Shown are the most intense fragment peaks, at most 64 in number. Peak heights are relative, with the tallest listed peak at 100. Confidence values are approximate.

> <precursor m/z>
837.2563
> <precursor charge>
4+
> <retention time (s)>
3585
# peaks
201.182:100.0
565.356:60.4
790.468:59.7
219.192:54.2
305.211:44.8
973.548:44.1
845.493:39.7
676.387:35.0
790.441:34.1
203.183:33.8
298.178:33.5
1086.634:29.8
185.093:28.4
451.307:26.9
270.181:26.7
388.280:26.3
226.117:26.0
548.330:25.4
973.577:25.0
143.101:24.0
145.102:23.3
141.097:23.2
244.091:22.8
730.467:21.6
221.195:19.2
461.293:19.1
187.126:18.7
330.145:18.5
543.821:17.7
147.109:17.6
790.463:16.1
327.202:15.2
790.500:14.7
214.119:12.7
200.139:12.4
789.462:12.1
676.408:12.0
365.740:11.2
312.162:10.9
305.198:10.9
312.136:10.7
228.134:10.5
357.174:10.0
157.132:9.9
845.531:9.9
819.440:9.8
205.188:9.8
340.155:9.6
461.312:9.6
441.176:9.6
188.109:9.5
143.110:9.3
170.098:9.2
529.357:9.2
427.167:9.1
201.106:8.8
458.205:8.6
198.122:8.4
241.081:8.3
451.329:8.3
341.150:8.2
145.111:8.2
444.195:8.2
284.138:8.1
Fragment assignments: 451.307 (y1) | 565.356 (y2) | 790.468 (y4) | 185.093 (b2) | 298.178 (b3) | 730.467 (b4) | 365.740 (b4++) | 845.493 (b5) | 973.548 (b6) | 1086.634 (b7) | 543.821 (b7++) | 548.330 (y2-NH3) | 676.387 (y3-NH3) | 270.181 (a3) | 327.202 (int. IVN) | 357.174 (int. DQL) | 819.440 (int. K[+304.2054]EEQ) | 305.211 (whole tag)
Putative peptide: [+42.0106]-AALK[+304.2054]DQLIVNLLK[+304.2054]EEQVPQNK[+304.2054]
How sure: fairly high, 90%
Could also be: nothing close
Modifications: acetylation on the N-terminus, an iTRAQ 8-plex tag on K4, an iTRAQ 8-plex tag on K13 and an iTRAQ 8-plex tag on K21 | Elemental formula: C129[13C]21H257N38[15N]3O43 | Calculated mass: 3344.9800 Da | Intensity explained: 41% | Bonds covered: 9 of 20 | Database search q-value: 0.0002 | Precursor neutral mass: 3344.996 Da | Order not shown by the fragments: A1-A2, I8-V17, P18-Q19

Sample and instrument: The sample was obtained from Rattus norvegicus. Experimental condition: strain: Sprague-Dawley; material: whole brain tissue; time: 24 h after surgery; mixed groups: cecal ligation and puncture sepsis and sham surgery. Enzyme used for proteolysis: trypsin. Analysis was carried out on TripleTOF 5600.